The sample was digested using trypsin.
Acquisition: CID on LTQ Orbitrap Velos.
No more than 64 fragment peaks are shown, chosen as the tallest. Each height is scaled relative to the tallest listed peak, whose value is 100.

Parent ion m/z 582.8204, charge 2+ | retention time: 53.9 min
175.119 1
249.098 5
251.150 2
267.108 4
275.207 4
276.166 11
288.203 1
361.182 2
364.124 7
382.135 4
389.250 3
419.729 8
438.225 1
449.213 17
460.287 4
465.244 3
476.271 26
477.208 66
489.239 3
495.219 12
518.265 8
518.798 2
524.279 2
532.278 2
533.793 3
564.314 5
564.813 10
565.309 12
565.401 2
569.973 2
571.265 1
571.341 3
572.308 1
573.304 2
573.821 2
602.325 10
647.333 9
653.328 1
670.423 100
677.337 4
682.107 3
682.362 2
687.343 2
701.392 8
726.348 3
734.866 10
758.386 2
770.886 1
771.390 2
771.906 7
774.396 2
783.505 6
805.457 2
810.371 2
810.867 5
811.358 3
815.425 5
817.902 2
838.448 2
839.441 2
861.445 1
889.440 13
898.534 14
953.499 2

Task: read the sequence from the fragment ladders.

The precursor ion (m/z 582.8204, charge 2+) has a neutral mass of 1163.626 Da.

y series, read from the C-terminus, beginning at water plus a proton (19.018):
y1 175.119: +156.101 = R
y2 288.203: +113.084 = L/I
y3 389.250: +101.047 = T
y4 460.287: +71.037 = A
y6 670.423: +210.136 = a gap consistent with L/I + P
y7 783.505: +113.082 = L/I
y8 898.534: +115.029 = D
Remaining mass between the last y ion and MH+: 266.10 = a gap consistent with E + H

b ladder (N-terminus first), start = proton (1.007):
b2 267.108: +266.101 = a gap consistent with E + H
b3 382.135: +115.027 = D
b4 495.219: +113.084 = L/I

Sequence with mass gaps: <gap 266.101>DL<gap 210.136>ATLR. Each L may be isoleucine.

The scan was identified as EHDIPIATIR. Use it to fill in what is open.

The gap of 266.101 is EH, calculated 266.102.
The gap of 210.136 is PI, calculated 210.137.
The peptide's calculated mass is 1163.630 Da.

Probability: 99%
Labelled peaks:
175.119 y1
249.098 b2-H2O
267.108 b2
288.203 y2
364.124 b3-H2O
382.135 b3
389.250 y3
460.287 y4
477.208 b4-H2O
495.219 b4
573.821 parent-H2O++
670.423 y6
687.343 b6-H2O
758.386 b7-H2O
783.505 y7
898.534 y8